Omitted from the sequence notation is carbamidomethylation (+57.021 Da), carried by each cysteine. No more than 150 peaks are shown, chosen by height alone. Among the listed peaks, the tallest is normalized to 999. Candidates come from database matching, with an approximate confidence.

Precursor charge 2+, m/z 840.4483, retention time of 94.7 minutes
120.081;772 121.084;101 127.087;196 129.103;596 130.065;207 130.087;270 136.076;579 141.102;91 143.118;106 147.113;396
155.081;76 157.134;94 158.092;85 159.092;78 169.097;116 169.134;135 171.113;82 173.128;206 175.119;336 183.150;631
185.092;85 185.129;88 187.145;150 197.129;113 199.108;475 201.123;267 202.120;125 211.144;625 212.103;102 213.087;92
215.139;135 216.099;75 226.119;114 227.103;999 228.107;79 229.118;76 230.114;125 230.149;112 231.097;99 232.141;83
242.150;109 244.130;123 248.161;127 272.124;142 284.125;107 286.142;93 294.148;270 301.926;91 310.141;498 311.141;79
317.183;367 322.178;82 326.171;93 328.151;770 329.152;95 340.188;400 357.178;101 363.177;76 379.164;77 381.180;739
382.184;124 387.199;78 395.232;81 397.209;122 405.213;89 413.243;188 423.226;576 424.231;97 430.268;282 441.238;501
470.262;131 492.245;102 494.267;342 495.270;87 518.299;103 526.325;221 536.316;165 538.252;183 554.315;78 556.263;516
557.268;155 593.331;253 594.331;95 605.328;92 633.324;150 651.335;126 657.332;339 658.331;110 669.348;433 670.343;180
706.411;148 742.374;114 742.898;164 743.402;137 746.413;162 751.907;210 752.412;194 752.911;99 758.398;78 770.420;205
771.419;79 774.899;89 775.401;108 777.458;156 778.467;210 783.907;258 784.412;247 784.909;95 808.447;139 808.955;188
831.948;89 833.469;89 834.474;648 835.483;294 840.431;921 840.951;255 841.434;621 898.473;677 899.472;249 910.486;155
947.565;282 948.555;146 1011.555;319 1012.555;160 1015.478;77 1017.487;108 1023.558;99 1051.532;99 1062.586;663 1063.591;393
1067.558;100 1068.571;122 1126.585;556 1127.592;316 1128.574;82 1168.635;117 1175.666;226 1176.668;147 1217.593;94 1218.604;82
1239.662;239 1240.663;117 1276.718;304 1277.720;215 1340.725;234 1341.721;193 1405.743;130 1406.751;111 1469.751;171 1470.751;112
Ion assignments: 147.113 is y(1) +K | 294.148 is y(2) +M(ox) | 381.180 is y(3) +S | 494.267 is y(4) +L | 657.332 is y(5) +Y | 770.420 is y(6) +L | 898.473 is y(8) +GA | 1011.555 is y(9) +L | 1126.585 is y(10) +D | 1239.662 is y(11) +I | 1340.725 is y(12) +T | 1469.751 is y(13) +E | 783.907 is y(14)(2+) +P | 211.144 is b(2) +LP | 340.188 is b(3) +E | 441.238 is b(4) +T | 554.315 is b(5) +I | 669.348 is b(6) +D | 910.486 is b(9) +LGA | 129.103 is y(1)-H2O | 130.087 is y(1)-NH3 | 230.149 is y(2)-CH4SO | 317.183 is y(3)-CH4SO | 430.268 is y(4)-CH4SO | 593.331 is y(5)-CH4SO | 706.411 is y(6)-CH4SO | 834.474 is y(8)-CH4SO | 1062.586 is y(10)-CH4SO | 1175.666 is y(11)-CH4SO | 1276.718 is y(12)-CH4SO | 751.907 is y(14)-CH4SO(2+) | 774.899 is y(14)-H2O(2+) | 775.401 is y(14)-NH3(2+) | 322.178 is b(3)-H2O | 423.226 is b(4)-H2O | 536.316 is b(5)-H2O | 651.335 is b(6)-H2O | 1168.635 is b(11)-H2O | 183.150 is a(2) | 413.243 is a(4) | 526.325 is a(5) | 831.948 is precursor-NH3(2+) | 242.150 is internal LGA | 286.142 is internal DLG | 310.141 is internal PET-H2O | 328.151 is internal PET | 357.178 is internal DLGA | 405.213 is internal GALY | 556.263 is internal PETID | 136.076 is imm(Y) | 311.141 is internal PET-H2O+i | 329.152 is internal PET+i | 382.184 is y(3)+i | 424.231 is b(4)-H2O+i | 495.270 is y(4)+i | 557.268 is internal PETID+i | 594.331 is y(5)-CH4SO+i | 658.331 is y(5)+i | 752.412 is y(14)-CH4SO(2+)+i | 752.911 is y(14)-CH4SO(2+)+2i | 771.419 is y(6)+i | 784.412 is y(14)(2+)+i | 784.909 is y(14)(2+)+2i | 835.483 is y(8)-CH4SO+i | 899.472 is y(8)+i | 1012.555 is y(9)+i | 1063.591 is y(10)-CH4SO+i | 1127.592 is y(10)+i | 1176.668 is y(11)-CH4SO+i | 1240.663 is y(11)+i | 1277.720 is y(12)-CH4SO+i | 1341.721 is y(12)+i | 1470.751 is y(13)+i
Shortlist:
- LPETIDLGALYLSM(ox)K, 99%
PTMs: oxidation on M14 | Chemical formula: C76H126N16O24S | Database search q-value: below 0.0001 | Observed mass: 1678.882 Da | Order taken from the database: G8-A9

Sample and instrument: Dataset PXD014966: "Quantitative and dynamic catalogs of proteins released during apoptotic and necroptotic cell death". Sample source (organism): Homo sapiens. The sample: treatment: vehicle (DMSO); time: 7 h; method: label-free. The proteins had been digested by trypsin. Fragmentation was carried out by HCD.